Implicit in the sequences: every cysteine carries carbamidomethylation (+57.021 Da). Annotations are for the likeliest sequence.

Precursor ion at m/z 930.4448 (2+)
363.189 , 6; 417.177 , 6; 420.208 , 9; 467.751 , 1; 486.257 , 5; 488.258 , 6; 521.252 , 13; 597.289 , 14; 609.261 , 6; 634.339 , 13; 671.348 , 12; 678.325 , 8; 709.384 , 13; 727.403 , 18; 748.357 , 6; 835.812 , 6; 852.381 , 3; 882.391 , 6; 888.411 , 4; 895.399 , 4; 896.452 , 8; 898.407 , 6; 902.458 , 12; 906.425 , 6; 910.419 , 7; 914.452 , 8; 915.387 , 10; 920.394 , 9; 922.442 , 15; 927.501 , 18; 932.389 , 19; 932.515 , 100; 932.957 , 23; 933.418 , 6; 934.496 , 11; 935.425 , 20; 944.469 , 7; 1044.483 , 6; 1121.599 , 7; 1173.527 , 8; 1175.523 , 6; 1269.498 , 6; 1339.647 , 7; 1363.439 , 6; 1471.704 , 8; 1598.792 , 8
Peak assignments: y3 363.189, y4 420.208, y5 521.252, y6 634.339, y8 944.469, y13 1471.704, b11 1339.647, b8-18 898.407
Putative peptide: MKEGQNDIFYITGESK
Confidence: 90%
Not ruled out: none close
PTMs: none
Chemical formula: C81H126N20O28S
Calculated mass: 1858.8771 Da
Intensity explained: 14%
Cleavages seen: 6 of 15
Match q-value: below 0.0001
Residues the ladder does not order: M1-E3, G4-I8, F9-Y10, E14-K16

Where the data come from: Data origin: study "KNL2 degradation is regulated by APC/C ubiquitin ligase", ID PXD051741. The sample was taken from Arabidopsis thaliana. Conditions of this sample: extract: IgG bead affinity purification, in-gel tryptic digest. The protease used was trypsin. Data were collected on maXis.